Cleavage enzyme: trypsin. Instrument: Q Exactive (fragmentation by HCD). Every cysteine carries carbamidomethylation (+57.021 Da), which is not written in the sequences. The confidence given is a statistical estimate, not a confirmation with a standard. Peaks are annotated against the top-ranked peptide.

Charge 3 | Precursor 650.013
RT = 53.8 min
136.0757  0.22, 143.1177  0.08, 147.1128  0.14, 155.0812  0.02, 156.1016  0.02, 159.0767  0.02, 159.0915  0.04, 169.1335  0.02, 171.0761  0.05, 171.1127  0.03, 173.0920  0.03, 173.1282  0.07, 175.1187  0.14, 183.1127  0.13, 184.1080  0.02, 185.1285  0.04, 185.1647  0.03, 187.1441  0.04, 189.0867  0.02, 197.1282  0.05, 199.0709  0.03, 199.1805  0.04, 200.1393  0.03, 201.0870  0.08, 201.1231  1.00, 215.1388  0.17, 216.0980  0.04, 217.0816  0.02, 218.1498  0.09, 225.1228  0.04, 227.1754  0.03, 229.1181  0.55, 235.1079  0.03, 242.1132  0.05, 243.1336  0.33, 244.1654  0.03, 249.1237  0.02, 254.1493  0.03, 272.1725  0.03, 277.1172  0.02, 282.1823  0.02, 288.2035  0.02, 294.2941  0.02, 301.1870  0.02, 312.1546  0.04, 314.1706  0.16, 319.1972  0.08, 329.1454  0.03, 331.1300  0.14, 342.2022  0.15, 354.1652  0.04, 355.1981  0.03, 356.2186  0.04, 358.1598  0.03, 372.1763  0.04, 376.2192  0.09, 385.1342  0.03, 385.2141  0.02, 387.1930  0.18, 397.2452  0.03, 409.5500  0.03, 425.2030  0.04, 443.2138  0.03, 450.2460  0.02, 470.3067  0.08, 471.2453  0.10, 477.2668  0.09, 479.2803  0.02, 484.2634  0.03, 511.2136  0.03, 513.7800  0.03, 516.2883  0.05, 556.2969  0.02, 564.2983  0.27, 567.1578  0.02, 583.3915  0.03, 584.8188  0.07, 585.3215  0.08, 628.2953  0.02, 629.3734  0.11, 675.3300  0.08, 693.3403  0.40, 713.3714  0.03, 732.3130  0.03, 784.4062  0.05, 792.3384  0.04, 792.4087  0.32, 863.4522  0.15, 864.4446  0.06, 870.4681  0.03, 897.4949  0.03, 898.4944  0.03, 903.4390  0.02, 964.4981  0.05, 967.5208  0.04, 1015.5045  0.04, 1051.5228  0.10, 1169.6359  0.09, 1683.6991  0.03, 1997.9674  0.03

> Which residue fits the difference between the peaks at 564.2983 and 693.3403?
The gap equals 129.0420 and corresponds to glutamate (E), which has a residue mass of 129.0426.

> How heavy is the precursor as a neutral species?
1947.017 Da, found by subtracting 1.00728 from the m/z and multiplying the difference by 3.

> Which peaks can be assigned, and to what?
147.1128 → y1 +K
218.1498 → y2 +A
319.1972 → y3 +T
376.2192 → y4 +G
477.2668 → y5 +T
564.2983 → y6 +S
693.3403 → y7 +E
792.4087 → y8 +V
863.4522 → y9 +A
964.4981 → y10 +T
1051.5228 → y11 +S
229.1181 → b2 +DL
342.2022 → b3 +L
471.2453 → b4 +E
713.3714 → b6 +LE
784.4062 → b7 +A
897.4949 → b8 +L
200.1393 → y2-H2O
301.1870 → y3-H2O
675.3300 → y7-H2O
201.1231 → a2
143.1177 → internal AV-CO
155.0812 → internal TA-H2O
159.0767 → internal TG
171.0761 → internal ST-H2O
171.1127 → internal AV
173.0920 → internal TA
185.1285 → internal AL
189.0867 → internal ST
199.0709 → internal ES-H2O
199.1805 → internal LL-CO
201.0870 → internal EA
215.1388 → internal LE-CO
217.0816 → internal ES
225.1228 → internal LE-H2O
227.1754 → internal LL
243.1336 → internal LE
314.1706 → internal LEA
354.1652 → internal ELE-H2O
356.2186 → internal LLE
372.1763 → internal ELE
443.2138 → internal ELEA
898.4944 → b8 isotope

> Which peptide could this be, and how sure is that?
{"DLLELEALSTAVESTGTAK": "confident, 99%"}

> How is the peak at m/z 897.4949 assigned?
Assignment for m/z 897.4949: b8, i.e. the first 8 residues (DLLELEAL), charge 1+.